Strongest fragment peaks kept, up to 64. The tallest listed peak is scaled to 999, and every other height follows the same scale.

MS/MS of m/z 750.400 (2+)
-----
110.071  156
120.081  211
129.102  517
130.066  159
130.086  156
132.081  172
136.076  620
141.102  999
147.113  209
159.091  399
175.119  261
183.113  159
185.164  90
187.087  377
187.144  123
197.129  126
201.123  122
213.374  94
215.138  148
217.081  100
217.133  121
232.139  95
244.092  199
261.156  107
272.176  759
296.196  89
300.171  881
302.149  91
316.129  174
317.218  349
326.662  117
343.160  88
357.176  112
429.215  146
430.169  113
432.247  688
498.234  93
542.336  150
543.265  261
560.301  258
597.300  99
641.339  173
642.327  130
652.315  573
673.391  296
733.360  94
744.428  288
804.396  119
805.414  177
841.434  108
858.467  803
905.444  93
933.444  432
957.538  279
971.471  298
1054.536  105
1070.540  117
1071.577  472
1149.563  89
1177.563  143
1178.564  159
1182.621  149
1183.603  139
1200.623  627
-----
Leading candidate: LWENVNALQN[+0.9840]GLK [very strong, 99%]
Calculated monoisotopic mass: 1498.7780 Da | Matched intensity: 53% | Bond coverage: 10 of 12 | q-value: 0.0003 | Observed mass: 1498.785 Da | Stretches of unproven order: L1-W2, G11-L12
Annotated peaks:
-----
110.071  156 "unknown"
120.081  211 "unknown"
129.102  517 "y1-H2O"
130.066  159 "unknown"
130.086  156 "y1-NH3"
132.081  172 "unknown"
136.076  620 "unknown"
141.102  999 "unknown"
147.113  209 "y1"
159.091  399 "W immonium"
175.119  261 "unknown"
183.113  159 "unknown"
185.164  90 "unknown"
187.087  377 "unknown"
187.144  123 "unknown"
197.129  126 "unknown"
201.123  122 "unknown"
213.374  94 "unknown"
215.138  148 "unknown"
217.081  100 "unknown"
217.133  121 "unknown"
232.139  95 "unknown"
244.092  199 "int EN"
261.156  107 "unknown"
272.176  759 "a2"
296.196  89 "unknown"
300.171  881 "b2"
302.149  91 "unknown"
316.129  174 "int WE"
317.218  349 "y3"
326.662  117 "unknown"
343.160  88 "int ENV"
357.176  112 "int LQN[+0.9840]"
429.215  146 "b3"
430.169  113 "unknown"
432.247  688 "y4"
498.234  93 "unknown"
542.336  150 "unknown"
543.265  261 "b4"
560.301  258 "y5"
597.300  99 "unknown"
641.339  173 "unknown"
642.327  130 "b5"
652.315  573 "unknown"
673.391  296 "y6"
733.360  94 "unknown"
744.428  288 "y7"
804.396  119 "unknown"
805.414  177 "unknown"
841.434  108 "y8-NH3"
858.467  803 "y8"
905.444  93 "unknown"
933.444  432 "unknown"
957.538  279 "y9"
971.471  298 "unknown"
1054.536  105 "unknown"
1070.540  117 "unknown"
1071.577  472 "y10"
1149.563  89 "unknown"
1177.563  143 "unknown"
1178.564  159 "unknown"
1182.621  149 "y11-H2O"
1183.603  139 "y11-NH3"
1200.623  627 "y11"
-----

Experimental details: Sample from Maribacter sp. MAR_2009_72. Sample conditions: strain: MAR_2009_72 (DSM 29384); material: cells; medium: HaHa_100V with 0.3 g/L casamino acids; treatment: galactose; dose: 2 g/L; time: harvest at OD600 0.25. Proteolytic enzyme: trypsin. Fragmentation by HCD; spectra measured on Q Exactive HF.